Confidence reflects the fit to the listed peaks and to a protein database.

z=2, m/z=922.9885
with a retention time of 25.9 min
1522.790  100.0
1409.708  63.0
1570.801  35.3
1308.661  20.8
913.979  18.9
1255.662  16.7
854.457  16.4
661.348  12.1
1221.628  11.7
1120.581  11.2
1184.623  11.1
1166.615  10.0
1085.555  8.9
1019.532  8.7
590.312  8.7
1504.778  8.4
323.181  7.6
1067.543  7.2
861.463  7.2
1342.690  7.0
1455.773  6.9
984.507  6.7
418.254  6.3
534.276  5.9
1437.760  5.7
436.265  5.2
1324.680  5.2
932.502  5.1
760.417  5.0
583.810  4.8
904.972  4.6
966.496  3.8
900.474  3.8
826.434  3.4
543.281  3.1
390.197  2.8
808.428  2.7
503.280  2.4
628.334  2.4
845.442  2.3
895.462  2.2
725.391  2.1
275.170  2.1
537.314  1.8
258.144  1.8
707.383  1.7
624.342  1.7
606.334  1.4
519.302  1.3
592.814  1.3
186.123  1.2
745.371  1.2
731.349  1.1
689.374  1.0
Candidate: HK[Carbamidomethyl]ITSTTSATVASLDQK (0.85)
Elemental formula: C77H133N23O29
Calculated monoisotopic mass: 1843.9640 Da
Mass error: -0.8 ppm
Bond coverage: 15 of 16
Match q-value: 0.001
Observed mass: 1843.962 Da
Peak identities: 258.144 y2-NH3 | 275.170 y2 | 323.181 b2 | 390.197 y3 | 418.254 b3-H2O | 436.265 b3 | 503.280 y4 | 519.302 b4-H2O | 534.276 b10-H2O++ | 537.314 b4 | 543.281 b10++ | 583.810 b11-H2O++ | 590.312 y5 | 592.814 b11++ | 606.334 b5-H2O | 624.342 b5 | 628.334 b12++ | 661.348 y6 | 707.383 b6-H2O | 725.391 b6 | 760.417 y7 | 808.428 b7-H2O | 826.434 b7 | 854.457 y16++ | 861.463 y8 | 895.462 b8-H2O | 913.979 p-H2O++ | 932.502 y9 | 966.496 b9-H2O | 984.507 b9 | 1019.532 y10 | 1067.543 b10-H2O | 1085.555 b10 | 1120.581 y11 | 1166.615 b11-H2O | 1184.623 b11 | 1221.628 y12 | 1255.662 b12 | 1308.661 y13 | 1324.680 b13-H2O | 1342.690 b13 | 1409.708 y14 | 1437.760 b14-H2O | 1455.773 b14 | 1504.778 y15-H2O | 1522.790 y15 | 1570.801 b15

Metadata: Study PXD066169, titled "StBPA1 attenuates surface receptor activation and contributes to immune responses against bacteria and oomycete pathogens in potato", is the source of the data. The sample was prepared from Solanum tuberosum. The sample: material: recombinant protein (GST-StBPA) in vitro kinase reaction; treatment: MBP-StBAK1 kinase domain. The digest was prepared with trypsin. The spectra were recorded on Q Exactive.